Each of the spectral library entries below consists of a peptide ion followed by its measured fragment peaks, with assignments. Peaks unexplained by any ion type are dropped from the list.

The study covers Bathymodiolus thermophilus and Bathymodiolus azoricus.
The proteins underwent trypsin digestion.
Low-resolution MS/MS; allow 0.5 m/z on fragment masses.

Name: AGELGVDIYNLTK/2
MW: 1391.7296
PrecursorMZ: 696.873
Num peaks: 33
258.10 7 b3
353.32 6 b4-H2O
361.36 8 y3
371.29 16 b4
372.25 5 b4 iso1
411.18 6 b5-NH3
428.33 14 b5
475.39 23 y4
499.34 22 a6
509.30 10 b6-H2O
527.25 35 b6
528.37 6 b6 iso1
568.51 25 y10++
638.45 30 y5
642.35 12 b7
661.49 6 y12++
687.78 19 precursor-H2O++
737.36 6 b8-H2O
751.52 13 y6
755.45 23 b8
866.46 100 y7
867.42 38 y7 iso1
918.46 19 b9
919.55 5 b9 iso1
965.53 36 y8
966.54 20 y8 iso1
1022.54 91 y9
1023.49 58 y9 iso1
1032.44 11 b10
1128.64 6 b11-NH3
1135.68 24 y10
1136.49 5 y10 iso1
1145.59 13 b11
Match confidence: 0.99

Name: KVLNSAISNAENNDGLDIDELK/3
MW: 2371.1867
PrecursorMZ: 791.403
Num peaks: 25
504.37 52 y4
564.54 23 b11++
617.40 22 y5
623.56 40 y11++
678.42 33 b13++
723.59 25 y13++
726.56 74 b7
732.49 82 y6
733.52 51 y6 iso1
736.17 53 b14++
780.48 100 y14++
813.67 21 b8
824.22 41 y15++
902.47 94 y8
903.57 37 y8 iso1
935.11 50 b18++
980.62 31 b10-H2O
992.80 26 b19++
998.67 22 b10
1017.68 49 y9
1057.21 36 b20++
1127.72 32 b11
1128.69 29 b11 iso1
1131.62 34 y10
1245.75 44 y11
Match confidence: 0.99